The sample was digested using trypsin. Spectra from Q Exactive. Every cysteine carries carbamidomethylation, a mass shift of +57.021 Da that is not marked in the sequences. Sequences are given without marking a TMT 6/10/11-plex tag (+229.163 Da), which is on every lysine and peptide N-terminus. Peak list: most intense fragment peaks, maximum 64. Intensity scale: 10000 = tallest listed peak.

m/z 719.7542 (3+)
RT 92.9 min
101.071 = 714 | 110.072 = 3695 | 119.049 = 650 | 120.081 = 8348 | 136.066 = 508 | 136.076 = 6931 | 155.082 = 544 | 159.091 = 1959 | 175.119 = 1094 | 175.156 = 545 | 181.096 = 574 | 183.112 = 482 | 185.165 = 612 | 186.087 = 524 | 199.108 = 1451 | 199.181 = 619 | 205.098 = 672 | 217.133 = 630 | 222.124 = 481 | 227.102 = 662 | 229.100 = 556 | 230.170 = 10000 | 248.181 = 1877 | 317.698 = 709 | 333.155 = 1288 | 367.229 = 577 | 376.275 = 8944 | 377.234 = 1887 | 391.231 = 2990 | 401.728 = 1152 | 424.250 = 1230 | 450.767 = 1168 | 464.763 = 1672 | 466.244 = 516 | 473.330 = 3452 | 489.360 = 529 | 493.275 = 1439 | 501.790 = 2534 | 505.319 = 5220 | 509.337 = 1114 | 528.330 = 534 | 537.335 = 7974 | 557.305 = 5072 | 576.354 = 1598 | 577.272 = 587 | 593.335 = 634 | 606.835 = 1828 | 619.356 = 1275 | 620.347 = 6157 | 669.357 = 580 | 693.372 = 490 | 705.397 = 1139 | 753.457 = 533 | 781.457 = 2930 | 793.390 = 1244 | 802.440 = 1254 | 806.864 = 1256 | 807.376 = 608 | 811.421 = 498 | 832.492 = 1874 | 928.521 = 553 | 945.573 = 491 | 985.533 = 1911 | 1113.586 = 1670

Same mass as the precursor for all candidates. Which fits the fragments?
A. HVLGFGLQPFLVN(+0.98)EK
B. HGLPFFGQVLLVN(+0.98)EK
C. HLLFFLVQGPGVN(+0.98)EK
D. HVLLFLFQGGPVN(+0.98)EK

Answer: B (HGLPFFGQVLLVN(+0.98)EK). Matched b and y ions per candidate: 5 for A, 18 for B, 4 for C and 4 for D.

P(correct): 99%
Matched peaks:
101.071	imm. Q
110.072	imm. H
120.081	imm. F
186.087	int GQ
205.098	int FG
230.170	intact tag
317.698	b4 2+
333.155	int FGQ
367.229	b1
376.275	y1
391.231	b5 2+
424.250	b2
464.763	b6 2+
493.275	b7 2+
505.319	y2
509.337	a3
537.335	b3
557.305	b8 2+
577.272	int PFFGQ
606.835	b9 2+
620.347	y3
753.457	a5
781.457	b5
802.440	y12-NH3 2+
832.492	y5
928.521	b6
945.573	y6
985.533	b7
1113.586	b8